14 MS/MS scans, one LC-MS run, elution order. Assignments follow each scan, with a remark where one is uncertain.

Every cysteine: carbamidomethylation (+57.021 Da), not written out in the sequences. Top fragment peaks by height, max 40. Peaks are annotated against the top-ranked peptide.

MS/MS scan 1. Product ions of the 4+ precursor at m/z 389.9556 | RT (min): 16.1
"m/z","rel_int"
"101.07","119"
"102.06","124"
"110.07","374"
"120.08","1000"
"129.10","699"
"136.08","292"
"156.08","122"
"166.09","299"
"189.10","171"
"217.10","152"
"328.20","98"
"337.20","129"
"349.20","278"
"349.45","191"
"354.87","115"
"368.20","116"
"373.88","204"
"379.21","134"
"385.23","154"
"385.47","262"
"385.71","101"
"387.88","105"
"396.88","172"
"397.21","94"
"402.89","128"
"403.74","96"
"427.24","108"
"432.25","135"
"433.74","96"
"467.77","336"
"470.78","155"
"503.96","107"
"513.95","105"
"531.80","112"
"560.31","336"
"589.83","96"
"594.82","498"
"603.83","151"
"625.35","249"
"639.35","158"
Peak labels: 166.09 y1; 403.74 b6^2; 467.77 b7^2; 531.80 b8^2; 354.87 b8^3; 560.31 b9^2; 373.88 b9^3; 603.83 b10^2; 402.89 b10^3; 639.35 b11^2; 594.82 b10-18^2; 379.21 int HLQ; 101.07 imm. Q; 110.07 imm. H; 120.08 imm. F
Top hit: RKRDHLQQGSANF
Probability correct: 90%
Competing matches: none in contention
Theoretical neutral mass: 1555.7968 Da
Matched intensity: 49%
Cleavages seen: 7 of 12
Protein match: Grancalcin (GCA, P28676)
Protein's organism: Homo sapiens

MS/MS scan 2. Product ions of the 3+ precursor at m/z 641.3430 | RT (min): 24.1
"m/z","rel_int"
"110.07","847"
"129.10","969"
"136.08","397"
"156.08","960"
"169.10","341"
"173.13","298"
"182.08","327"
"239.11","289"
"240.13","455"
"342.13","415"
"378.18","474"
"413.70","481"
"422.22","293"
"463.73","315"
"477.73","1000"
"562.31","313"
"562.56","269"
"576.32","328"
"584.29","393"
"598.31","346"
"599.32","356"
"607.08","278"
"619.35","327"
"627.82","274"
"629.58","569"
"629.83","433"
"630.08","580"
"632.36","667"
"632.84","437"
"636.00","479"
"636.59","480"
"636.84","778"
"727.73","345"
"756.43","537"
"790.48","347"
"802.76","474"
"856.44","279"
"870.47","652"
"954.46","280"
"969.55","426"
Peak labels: -
Top hit: no reliable match

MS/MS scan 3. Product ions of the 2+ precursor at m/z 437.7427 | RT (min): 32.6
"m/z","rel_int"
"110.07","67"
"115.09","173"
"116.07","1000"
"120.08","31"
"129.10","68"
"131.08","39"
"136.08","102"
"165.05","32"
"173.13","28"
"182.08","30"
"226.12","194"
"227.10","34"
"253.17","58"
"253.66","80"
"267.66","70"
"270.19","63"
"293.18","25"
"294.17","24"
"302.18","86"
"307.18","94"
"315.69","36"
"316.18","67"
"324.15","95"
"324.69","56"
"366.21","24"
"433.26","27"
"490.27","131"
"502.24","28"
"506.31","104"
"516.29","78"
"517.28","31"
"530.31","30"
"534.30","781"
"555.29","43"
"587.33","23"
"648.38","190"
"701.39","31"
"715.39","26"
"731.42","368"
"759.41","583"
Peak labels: 116.07 y1; 270.19 b2; 433.26 b3; 534.30 b4; 267.66 b4^2; 316.18 b5^2; 759.41 b6; 226.12 y2-18; 227.10 y2-17; 324.15 y3-17; 253.17 b2-17; 516.29 b4-18; 517.28 b4-17; 307.18 b5-18^2; 506.31 a4; 731.42 a6; 136.08 imm. Y
Top hit: LRYTPQP
Probability correct: 85%
Competing matches: none in contention
Theoretical neutral mass: 873.4709 Da
Matched intensity: 74%
Cleavages seen: 5 of 6
Protein match: Peroxiredoxin-6 (PRDX6, P30041)
Protein's organism: Homo sapiens

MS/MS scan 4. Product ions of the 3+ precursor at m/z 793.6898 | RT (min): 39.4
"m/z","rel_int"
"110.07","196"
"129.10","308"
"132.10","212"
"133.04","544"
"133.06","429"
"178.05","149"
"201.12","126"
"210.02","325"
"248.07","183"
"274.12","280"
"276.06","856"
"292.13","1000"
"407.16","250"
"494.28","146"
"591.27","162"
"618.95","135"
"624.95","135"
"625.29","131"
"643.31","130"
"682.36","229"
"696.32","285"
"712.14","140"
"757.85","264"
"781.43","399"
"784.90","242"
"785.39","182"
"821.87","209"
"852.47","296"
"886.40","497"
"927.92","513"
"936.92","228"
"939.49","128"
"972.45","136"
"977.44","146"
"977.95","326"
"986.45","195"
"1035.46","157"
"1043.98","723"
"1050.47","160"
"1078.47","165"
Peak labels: -
Top hit: unassigned

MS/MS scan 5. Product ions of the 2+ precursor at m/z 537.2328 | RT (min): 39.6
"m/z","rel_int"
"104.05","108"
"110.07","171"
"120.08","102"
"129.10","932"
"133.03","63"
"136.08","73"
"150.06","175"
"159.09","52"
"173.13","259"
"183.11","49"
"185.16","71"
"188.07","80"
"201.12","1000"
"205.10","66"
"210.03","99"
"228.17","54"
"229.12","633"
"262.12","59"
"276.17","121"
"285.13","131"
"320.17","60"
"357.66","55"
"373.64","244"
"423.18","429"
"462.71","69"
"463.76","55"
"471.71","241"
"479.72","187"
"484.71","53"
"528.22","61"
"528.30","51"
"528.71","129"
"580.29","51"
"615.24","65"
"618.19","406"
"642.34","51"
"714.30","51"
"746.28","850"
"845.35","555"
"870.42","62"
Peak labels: -
Top hit: no reliable match

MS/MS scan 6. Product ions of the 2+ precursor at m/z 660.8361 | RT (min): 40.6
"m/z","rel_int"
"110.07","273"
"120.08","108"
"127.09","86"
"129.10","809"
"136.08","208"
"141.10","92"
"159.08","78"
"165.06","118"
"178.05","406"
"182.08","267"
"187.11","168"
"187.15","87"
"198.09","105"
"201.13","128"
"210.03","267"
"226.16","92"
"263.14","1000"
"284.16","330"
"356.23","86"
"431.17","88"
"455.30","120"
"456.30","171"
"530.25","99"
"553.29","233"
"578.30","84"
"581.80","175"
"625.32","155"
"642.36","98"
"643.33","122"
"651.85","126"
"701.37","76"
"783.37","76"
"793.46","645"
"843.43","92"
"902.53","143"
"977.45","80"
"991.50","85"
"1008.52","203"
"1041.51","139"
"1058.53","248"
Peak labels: 263.14 y2; 783.37 y6; 1008.52 y8; 553.29 y9^2; 581.80 y10^2; 625.32 y11^2; 159.08 b2; 701.37 b7; 1058.53 b10; 991.50 y8-17; 198.09 b3-18; 1041.51 b10-17; 120.08 imm. F; 136.08 imm. Y
Top hit: ASGPPKYKDNPF
Probability correct: 99%
Competing matches: none in contention
Theoretical neutral mass: 1319.6510 Da
Matched intensity: 36%
Cleavages seen: 7 of 11
Protein match: ADP-ribosylation factor GTPase-activating protein 2 (ARFGAP2, Q8N6H7)
Protein's organism: Homo sapiens

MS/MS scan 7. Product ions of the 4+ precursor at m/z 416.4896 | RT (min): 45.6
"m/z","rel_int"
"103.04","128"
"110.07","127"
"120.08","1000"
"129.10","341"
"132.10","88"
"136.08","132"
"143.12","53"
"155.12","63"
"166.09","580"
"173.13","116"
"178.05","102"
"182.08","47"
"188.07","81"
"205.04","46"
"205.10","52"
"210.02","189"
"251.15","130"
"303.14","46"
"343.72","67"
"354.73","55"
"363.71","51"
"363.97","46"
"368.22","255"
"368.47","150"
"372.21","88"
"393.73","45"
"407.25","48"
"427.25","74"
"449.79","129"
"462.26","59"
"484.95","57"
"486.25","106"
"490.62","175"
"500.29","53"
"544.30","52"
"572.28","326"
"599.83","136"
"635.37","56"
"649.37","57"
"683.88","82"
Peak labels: 166.09 y1; 572.28 b5; 486.25 b8^2; 599.83 b10^2; 649.37 b11^2; 462.26 b12^3; 120.08 b2-17^2; 683.88 b12-18^2
Top hit: RVSNDKRDVKVSLF
Probability correct: 90%
Competing matches: none in contention
Theoretical neutral mass: 1661.9213 Da
Matched intensity: 43%
Cleavages seen: 6 of 13
Protein match: Transmembrane protein 14A (TMEM14A, Q9Y6G1)
Protein's organism: Homo sapiens

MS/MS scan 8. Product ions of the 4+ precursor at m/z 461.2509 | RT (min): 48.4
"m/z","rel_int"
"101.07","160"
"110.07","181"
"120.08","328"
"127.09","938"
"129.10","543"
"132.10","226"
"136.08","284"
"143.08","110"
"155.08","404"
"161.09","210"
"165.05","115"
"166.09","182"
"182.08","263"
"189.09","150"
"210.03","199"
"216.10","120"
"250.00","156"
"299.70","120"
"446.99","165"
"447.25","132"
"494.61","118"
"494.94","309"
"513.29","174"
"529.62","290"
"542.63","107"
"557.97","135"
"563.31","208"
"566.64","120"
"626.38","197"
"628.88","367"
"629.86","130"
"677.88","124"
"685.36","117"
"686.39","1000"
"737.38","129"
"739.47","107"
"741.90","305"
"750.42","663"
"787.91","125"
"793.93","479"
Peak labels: 132.10 y1; 628.88 y10^2; 686.39 y11^2; 750.42 y12^2; 793.93 y13^2; 529.62 y13^3; 563.31 y14^3; 446.99 y15^4; 155.08 b2; 513.29 y8-17^2; 677.88 y11-17^2; 741.90 y12-17^2; 127.09 a2; 161.09 int TS-28; 189.09 int TS; 216.10 int SQ; 101.07 imm. Q; 447.25 y15^4+i
Top hit: GPTSQDTIRNQVRKEL
Probability correct: 90%
Competing matches: none in contention
Theoretical neutral mass: 1840.9755 Da
Matched intensity: 60%
Cleavages seen: 7 of 15
Protein match: UBX domain-containing protein 6 (UBXN6, Q9BZV1)
Protein's organism: Homo sapiens

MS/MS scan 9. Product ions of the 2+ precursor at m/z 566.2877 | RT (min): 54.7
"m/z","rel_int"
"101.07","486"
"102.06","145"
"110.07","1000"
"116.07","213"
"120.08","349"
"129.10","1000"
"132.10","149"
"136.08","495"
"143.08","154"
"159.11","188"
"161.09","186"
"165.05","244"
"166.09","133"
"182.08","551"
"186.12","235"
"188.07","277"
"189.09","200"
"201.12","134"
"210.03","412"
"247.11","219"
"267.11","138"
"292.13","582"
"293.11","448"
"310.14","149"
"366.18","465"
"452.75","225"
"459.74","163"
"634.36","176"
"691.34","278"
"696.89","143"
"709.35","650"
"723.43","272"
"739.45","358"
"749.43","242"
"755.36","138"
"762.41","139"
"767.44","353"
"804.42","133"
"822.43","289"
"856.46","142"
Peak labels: 182.08 y1; 310.14 y2; 189.09 b2; 709.35 b7; 822.43 b8; 292.13 y2-18; 293.11 y2-17; 691.34 b7-18; 804.42 b8-18; 161.09 a2; 101.07 imm. Q; 120.08 imm. F; 136.08 imm. Y
Top hit: STGKTSFIQY
Probability correct: 90%
Competing matches: none in contention
Theoretical neutral mass: 1130.5608 Da
Matched intensity: 39%
Cleavages seen: 4 of 9
Protein match: EH domain-containing protein 2 (EHD2, Q9NZN4)
Protein's organism: Homo sapiens

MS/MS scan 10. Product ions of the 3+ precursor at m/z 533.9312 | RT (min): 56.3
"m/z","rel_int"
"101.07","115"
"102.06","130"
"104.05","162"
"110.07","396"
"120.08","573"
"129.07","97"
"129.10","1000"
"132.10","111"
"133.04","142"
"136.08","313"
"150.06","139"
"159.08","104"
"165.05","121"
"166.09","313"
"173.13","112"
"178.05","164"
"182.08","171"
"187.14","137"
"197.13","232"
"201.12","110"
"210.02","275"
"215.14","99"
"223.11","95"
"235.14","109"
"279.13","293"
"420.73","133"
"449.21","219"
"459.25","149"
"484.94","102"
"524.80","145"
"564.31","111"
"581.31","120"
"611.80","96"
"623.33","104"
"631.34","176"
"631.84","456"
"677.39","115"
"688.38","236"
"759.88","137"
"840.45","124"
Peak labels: -
Top hit: unidentified

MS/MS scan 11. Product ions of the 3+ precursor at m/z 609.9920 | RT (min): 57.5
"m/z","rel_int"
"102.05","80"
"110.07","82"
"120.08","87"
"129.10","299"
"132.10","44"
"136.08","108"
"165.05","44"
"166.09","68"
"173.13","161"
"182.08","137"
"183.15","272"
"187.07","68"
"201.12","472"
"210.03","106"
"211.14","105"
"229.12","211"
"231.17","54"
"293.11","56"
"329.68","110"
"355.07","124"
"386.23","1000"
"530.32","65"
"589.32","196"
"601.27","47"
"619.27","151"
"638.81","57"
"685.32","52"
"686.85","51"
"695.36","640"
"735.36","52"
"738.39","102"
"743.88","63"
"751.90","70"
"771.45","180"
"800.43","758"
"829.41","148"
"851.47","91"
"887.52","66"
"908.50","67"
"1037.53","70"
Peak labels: 132.10 y1; 771.45 y6; 386.23 y6^2; 589.32 y9^2; 695.36 y11^2; 751.90 y12^2; 800.43 y13^2; 229.12 b2; 686.85 y11-17^2; 201.12 a2; 183.15 int PL-28; 211.14 int PL; 619.27 int PDYKD; 102.05 imm. E; 136.08 imm. Y
Top hit: VEPLPDYKDPRRTEL
Probability correct: 90%
Competing matches: none in contention
Theoretical neutral mass: 1826.9527 Da
Matched intensity: 66%
Cleavages seen: 6 of 14
Protein match: Serine/threonine-protein kinase MARK2 (MARK2, Q7KZI7)
Protein's organism: Homo sapiens

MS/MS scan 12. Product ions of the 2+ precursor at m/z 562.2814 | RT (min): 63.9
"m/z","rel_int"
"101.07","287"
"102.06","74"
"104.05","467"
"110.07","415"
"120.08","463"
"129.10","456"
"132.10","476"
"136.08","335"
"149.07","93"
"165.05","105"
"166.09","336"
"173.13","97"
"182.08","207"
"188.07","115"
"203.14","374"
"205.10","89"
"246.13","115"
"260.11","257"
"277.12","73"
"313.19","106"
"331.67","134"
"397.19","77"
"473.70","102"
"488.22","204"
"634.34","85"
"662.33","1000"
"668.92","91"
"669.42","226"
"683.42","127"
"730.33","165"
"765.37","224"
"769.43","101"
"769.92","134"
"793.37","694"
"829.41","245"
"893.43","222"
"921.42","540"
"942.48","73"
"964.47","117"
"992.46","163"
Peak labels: 132.10 y1; 203.14 y2; 662.33 b5; 331.67 b5^2; 793.37 b6; 397.19 b6^2; 921.42 b7; 992.46 b8; 313.19 y3-18; 488.22 b8-17^2; 765.37 a6; 893.43 a7; 964.47 a8; 260.11 int MQ; 101.07 imm. Q; 102.06 imm. E; 104.05 imm. M; 136.08 imm. Y
Top hit: RYNEVMQAL
Probability correct: 85%
Competing matches: none in contention
Theoretical neutral mass: 1122.5492 Da
Matched intensity: 60%
Cleavages seen: 4 of 8
Protein match: Ryanodine receptor 2 (RYR2, Q92736)
Protein's organism: Homo sapiens

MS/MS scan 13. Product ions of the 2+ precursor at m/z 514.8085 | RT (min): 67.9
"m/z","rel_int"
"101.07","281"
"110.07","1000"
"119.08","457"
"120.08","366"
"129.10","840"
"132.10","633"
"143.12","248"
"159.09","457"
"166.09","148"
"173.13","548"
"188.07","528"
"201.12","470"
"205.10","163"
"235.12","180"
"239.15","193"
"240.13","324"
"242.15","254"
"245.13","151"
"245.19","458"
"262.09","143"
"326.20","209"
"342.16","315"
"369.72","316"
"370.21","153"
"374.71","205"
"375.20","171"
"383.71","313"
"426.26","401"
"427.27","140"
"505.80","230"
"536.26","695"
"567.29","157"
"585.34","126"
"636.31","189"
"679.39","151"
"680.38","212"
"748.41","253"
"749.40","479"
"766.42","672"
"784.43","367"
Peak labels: 132.10 y1; 245.19 y2; 784.43 b9; 567.29 b7-17; 679.39 b8-18; 680.38 b8-17; 766.42 b9-18; 383.71 b9-18^2; 101.07 a1; 505.80 p-18^2; 242.15 int AGI
Top hit: QAAKGAGISLL
Probability correct: 35%
Competing matches: QLQKAQSLL [20%]

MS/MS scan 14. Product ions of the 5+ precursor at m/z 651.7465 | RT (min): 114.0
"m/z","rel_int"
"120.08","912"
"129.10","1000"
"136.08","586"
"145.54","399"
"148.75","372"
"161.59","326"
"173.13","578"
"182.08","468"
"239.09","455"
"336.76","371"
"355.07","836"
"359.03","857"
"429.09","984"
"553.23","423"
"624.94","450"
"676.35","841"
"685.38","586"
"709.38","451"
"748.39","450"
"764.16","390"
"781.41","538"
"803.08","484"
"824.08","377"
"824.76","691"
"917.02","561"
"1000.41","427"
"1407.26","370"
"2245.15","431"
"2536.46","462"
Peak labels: -
Top hit: unassigned

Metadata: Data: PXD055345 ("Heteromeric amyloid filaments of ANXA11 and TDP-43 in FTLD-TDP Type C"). The sample was taken from Homo sapiens. Experimental condition: material: prefrontal cortex, sarkosyl-insoluble filament extract; clinical group: FTLD-TDP type C; extract: sarkosyl-insoluble, chymotrypsin digest; fraction: 3. Protein cleavage by chymotrypsin. The instrument in this experiment was Q Exactive Plus; ions were fragmented by HCD.